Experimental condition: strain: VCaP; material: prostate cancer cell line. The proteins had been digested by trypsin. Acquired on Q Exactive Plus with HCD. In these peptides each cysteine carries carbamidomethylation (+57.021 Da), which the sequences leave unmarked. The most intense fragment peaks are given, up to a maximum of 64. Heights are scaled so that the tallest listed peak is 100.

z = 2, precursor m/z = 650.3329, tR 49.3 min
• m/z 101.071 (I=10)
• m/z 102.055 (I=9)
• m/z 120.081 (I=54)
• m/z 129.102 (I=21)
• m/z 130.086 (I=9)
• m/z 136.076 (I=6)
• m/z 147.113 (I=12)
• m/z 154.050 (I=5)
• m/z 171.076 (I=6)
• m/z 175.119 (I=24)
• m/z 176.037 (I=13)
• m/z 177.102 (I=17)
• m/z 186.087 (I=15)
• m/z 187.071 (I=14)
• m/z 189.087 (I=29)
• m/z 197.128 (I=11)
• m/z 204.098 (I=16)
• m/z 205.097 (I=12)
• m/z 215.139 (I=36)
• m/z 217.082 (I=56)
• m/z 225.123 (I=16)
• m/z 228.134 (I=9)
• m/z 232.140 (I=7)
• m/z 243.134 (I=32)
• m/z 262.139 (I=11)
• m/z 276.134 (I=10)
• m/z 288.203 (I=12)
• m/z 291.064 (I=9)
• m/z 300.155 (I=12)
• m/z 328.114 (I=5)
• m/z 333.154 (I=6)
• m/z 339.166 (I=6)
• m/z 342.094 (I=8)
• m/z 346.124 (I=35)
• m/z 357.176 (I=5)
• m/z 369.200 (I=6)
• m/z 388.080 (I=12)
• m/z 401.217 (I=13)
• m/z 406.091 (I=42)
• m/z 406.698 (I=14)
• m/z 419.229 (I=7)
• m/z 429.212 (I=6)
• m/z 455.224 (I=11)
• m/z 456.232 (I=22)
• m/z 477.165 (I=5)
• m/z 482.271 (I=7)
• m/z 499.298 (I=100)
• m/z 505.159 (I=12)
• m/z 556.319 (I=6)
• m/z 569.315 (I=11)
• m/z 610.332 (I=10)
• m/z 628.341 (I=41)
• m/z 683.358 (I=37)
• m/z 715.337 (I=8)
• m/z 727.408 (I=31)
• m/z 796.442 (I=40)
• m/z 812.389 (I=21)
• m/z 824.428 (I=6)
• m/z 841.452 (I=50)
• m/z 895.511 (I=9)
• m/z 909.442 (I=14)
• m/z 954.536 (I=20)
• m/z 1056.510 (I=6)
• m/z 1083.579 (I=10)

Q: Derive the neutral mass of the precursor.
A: It is 1298.651 Da, since (m/z − 1.00728) × 2 gives that value.

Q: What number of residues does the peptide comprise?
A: 12 residues long.

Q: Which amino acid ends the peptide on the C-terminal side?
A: Arginine, written R.

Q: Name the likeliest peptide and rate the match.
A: SEELNVEPGLGR (prob. 99%)

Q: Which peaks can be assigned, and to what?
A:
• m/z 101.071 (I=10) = n/a
• m/z 102.055 (I=9) = immonium E
• m/z 120.081 (I=54) = n/a
• m/z 129.102 (I=21) = n/a
• m/z 130.086 (I=9) = n/a
• m/z 136.076 (I=6) = n/a
• m/z 147.113 (I=12) = n/a
• m/z 154.050 (I=5) = n/a
• m/z 171.076 (I=6) = n/a
• m/z 175.119 (I=24) = y1
• m/z 176.037 (I=13) = n/a
• m/z 177.102 (I=17) = n/a
• m/z 186.087 (I=15) = n/a
• m/z 187.071 (I=14) = n/a
• m/z 189.087 (I=29) = a2
• m/z 197.128 (I=11) = n/a
• m/z 204.098 (I=16) = n/a
• m/z 205.097 (I=12) = n/a
• m/z 215.139 (I=36) = n/a
• m/z 217.082 (I=56) = b2
• m/z 225.123 (I=16) = n/a
• m/z 228.134 (I=9) = internal GLG
• m/z 232.140 (I=7) = y2
• m/z 243.134 (I=32) = n/a
• m/z 262.139 (I=11) = n/a
• m/z 276.134 (I=10) = n/a
• m/z 288.203 (I=12) = n/a
• m/z 291.064 (I=9) = n/a
• m/z 300.155 (I=12) = n/a
• m/z 328.114 (I=5) = b3-H2O
• m/z 333.154 (I=6) = n/a
• m/z 339.166 (I=6) = internal ELN-H2O
• m/z 342.094 (I=8) = n/a
• m/z 346.124 (I=35) = b3
• m/z 357.176 (I=5) = internal ELN
• m/z 369.200 (I=6) = n/a
• m/z 388.080 (I=12) = n/a
• m/z 401.217 (I=13) = n/a
• m/z 406.091 (I=42) = n/a
• m/z 406.698 (I=14) = n/a
• m/z 419.229 (I=7) = n/a
• m/z 429.212 (I=6) = n/a
• m/z 455.224 (I=11) = n/a
• m/z 456.232 (I=22) = n/a
• m/z 477.165 (I=5) = n/a
• m/z 482.271 (I=7) = y5-NH3
• m/z 499.298 (I=100) = y5
• m/z 505.159 (I=12) = n/a
• m/z 556.319 (I=6) = n/a
• m/z 569.315 (I=11) = n/a
• m/z 610.332 (I=10) = y6-H2O
• m/z 628.341 (I=41) = y6
• m/z 683.358 (I=37) = n/a
• m/z 715.337 (I=8) = n/a
• m/z 727.408 (I=31) = y7
• m/z 796.442 (I=40) = n/a
• m/z 812.389 (I=21) = n/a
• m/z 824.428 (I=6) = y8-NH3
• m/z 841.452 (I=50) = y8
• m/z 895.511 (I=9) = n/a
• m/z 909.442 (I=14) = n/a
• m/z 954.536 (I=20) = y9
• m/z 1056.510 (I=6) = n/a
• m/z 1083.579 (I=10) = y10

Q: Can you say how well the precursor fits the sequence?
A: The m/z calculates to 650.3306, so the error is +3.5 ppm.

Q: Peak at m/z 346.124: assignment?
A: m/z 346.124 represents b3, namely the first 3 residues (SEE), charge 1+.

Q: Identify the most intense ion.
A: Identity of m/z 499.298: y5 - the last 5 residues (PGLGR), charge 1+.